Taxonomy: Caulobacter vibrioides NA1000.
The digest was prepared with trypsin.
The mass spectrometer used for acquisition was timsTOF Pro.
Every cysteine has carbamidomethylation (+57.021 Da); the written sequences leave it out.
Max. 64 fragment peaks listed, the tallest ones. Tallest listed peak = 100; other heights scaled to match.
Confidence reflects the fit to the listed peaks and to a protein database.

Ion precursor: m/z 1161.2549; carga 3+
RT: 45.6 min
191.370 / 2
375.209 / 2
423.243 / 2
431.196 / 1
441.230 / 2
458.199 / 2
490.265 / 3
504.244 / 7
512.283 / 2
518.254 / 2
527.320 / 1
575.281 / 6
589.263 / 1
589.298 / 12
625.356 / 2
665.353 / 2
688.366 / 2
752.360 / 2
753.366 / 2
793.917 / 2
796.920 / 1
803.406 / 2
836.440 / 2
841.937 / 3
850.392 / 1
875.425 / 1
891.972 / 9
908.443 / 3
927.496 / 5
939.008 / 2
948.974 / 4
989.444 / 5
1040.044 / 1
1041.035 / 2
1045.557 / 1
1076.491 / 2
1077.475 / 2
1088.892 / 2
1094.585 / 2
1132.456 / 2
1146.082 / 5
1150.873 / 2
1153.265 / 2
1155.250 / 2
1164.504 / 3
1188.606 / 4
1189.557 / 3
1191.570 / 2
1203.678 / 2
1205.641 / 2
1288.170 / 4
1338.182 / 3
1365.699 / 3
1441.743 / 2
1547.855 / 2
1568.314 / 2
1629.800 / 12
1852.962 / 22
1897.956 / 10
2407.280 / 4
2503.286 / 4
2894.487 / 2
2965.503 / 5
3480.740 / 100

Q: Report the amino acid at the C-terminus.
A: R (arginine).

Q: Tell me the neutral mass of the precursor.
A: M = (m/z − 1.00728) × 3 = 3480.743 Da.

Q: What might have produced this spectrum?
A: FAEGLAYGVAVLHEQPVAPETLLSDDALAEEAR - 99%

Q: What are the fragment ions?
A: y4 at 504.24, y5 at 575.28, y6 at 688.37, y9 at 989.44, y10 at 1076.49, y11 at 1189.56, y15 at 1629.80, y18²⁺ at 948.97, y21²⁺ at 1146.08, y23 at 2503.29, y26²⁺ at 1365.70, b5 at 518.25, b6 at 589.30, b7 at 752.36, b9 at 908.44, b16²⁺ at 841.94, b18 at 1852.96, b20²⁺ at 1040.04, a5 at 490.27, parent-H2O³⁺ at 1155.25

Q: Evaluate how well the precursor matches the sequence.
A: Against the calculated m/z of 1161.2544, the error is +0.5 ppm.

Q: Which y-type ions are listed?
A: y4, y5, y6, y9, y10, y11, y15, y18, y21, y23 and y26.

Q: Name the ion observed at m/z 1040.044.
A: m/z: 1040.044 | Ion: b20²⁺ | Description: the first 20 residues (FAEGLAYGVAVLHEQPVAPE), charge 2+